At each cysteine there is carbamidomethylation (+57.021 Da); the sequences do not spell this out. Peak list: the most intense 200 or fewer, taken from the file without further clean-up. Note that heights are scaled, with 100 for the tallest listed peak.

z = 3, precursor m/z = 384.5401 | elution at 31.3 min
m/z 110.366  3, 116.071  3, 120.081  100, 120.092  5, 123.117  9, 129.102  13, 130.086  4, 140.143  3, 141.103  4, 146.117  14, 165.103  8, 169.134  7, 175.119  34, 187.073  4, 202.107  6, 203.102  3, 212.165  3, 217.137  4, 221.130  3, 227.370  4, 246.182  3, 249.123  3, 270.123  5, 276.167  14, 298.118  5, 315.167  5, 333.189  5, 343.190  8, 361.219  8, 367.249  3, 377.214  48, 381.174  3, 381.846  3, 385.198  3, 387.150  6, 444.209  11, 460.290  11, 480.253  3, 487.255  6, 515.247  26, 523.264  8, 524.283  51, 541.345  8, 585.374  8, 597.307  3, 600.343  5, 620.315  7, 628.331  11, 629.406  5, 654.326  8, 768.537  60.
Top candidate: KGEEALFTTR (prob. 99%)
Formula: C50H82N14O17
Cleavages seen: 7 of 9
Species: Homo sapiens
Order not shown by the fragments: K1-E3
Assigned peaks: imm. F (120.081), y1 (175.119), int GE (187.073), int TT (203.102), b5-18(2+) (249.123), y2 (276.167), b3 (315.167), y3 (377.214), int GEEA (387.150), b4 (444.209), a5 (487.255), b5 (515.247), y4 (524.283), b6 (628.331)

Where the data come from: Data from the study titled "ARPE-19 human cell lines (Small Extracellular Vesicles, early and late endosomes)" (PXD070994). Sampled organism(s): Homo sapiens. Conditions of this sample: strain: ARPE-19; material: late endosomes; genotype: wild type. Digestion of the proteins employed trypsin. MS/MS acquired on Q Exactive HF.